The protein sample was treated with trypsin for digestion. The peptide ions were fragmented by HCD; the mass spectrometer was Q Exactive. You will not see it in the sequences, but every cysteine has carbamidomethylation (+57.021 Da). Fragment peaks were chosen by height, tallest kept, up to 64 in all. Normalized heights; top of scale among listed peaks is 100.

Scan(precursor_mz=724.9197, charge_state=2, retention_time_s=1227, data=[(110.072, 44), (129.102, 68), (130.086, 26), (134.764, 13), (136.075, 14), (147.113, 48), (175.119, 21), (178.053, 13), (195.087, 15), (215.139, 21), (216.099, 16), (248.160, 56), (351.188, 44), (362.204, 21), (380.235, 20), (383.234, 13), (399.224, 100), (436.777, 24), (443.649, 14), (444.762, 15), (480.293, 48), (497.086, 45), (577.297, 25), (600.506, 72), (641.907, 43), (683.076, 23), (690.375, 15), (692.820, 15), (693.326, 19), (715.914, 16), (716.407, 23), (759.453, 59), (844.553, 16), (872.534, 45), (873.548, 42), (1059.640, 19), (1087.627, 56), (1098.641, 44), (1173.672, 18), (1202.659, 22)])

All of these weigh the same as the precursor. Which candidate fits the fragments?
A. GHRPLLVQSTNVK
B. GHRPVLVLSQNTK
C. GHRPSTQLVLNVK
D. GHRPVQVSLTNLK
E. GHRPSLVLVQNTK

B. Matching b and y ions: 5 for A, 14 for B, 4 for C, 4 for D and 8 for E.

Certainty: very strong, 99%
Peaks accounted for: imm H 110.072, y1-H2O 129.102, y1-NH3 130.086, y1 147.113, b2 195.087, SQ internal 216.099, y2 248.160, b3 351.188, y3 362.204, b7²⁺ 380.235, b8²⁺ 436.777, b9²⁺ 480.293, y5 577.297, y6 690.375, parent-H2O²⁺ 715.914, parent-NH3²⁺ 716.407, b7 759.453, a8 844.553, b8 872.534, a10 1059.640, b10 1087.627, y10 1098.641